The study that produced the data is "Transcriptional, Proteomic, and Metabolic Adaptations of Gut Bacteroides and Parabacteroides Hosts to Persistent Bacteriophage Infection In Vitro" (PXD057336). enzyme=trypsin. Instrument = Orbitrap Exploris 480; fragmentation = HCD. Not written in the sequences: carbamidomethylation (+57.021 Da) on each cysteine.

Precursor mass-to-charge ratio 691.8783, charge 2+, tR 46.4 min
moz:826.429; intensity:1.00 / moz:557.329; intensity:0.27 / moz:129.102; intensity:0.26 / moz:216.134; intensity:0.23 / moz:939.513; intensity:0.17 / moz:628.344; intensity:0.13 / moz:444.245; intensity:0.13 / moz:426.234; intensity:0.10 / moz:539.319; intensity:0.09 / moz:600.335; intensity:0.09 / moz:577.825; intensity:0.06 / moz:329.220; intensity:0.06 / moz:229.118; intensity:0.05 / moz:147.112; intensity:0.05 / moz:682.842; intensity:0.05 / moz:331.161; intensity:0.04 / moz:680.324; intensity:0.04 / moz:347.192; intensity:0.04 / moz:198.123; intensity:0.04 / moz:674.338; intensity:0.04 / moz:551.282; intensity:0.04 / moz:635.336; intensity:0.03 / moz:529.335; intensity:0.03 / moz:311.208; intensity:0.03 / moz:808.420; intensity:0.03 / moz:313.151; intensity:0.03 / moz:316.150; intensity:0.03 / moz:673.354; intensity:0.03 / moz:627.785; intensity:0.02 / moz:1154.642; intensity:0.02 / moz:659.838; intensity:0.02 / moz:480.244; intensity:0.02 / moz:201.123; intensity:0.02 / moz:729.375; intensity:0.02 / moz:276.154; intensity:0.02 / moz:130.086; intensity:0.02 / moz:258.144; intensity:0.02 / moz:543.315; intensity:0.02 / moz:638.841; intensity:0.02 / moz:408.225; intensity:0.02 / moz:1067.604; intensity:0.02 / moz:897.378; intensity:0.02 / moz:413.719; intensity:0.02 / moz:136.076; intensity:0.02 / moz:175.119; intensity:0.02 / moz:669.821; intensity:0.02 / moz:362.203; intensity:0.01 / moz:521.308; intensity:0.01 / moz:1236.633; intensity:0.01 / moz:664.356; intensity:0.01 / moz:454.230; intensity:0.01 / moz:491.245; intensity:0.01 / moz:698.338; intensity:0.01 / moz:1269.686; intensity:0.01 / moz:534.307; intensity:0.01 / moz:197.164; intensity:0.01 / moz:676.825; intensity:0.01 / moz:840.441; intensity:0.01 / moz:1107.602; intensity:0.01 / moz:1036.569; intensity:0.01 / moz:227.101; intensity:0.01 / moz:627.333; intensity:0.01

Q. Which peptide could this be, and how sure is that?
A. IDSKIPEGPVAEK, 0.99

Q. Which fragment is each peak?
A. y1-18 (129.102), y1-17 (130.086), y1 (147.112), int SK-18 (198.123), a2 (201.123), int SK (216.134), int PE (227.101), b2 (229.118), y2-18 (258.144), y2 (276.154), int SKI-18 (311.208), int DSK-18 (313.151), b3 (316.150), int SKI (329.220), int DSK (331.161), y3 (347.192), y8^2 (413.719), b4-18 (426.234), b4 (444.245), int PEGPV (480.244), a5 (529.335), y10^2 (534.307), b5-18 (539.319), y5 (543.315), int PEGPVA (551.282), b5 (557.329), y11^2 (577.825), y6 (600.335), y12^2 (635.336), y7 (729.375), y8-18 (808.420), y8 (826.429), b8 (840.441), y9 (939.513), b10 (1036.569), y10 (1067.604), b11 (1107.602), y11 (1154.642), b12 (1236.633)

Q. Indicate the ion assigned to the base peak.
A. The ion observed at m/z 826.429 is y8. It represents the last 8 residues (PEGPVAEK), charge 1+.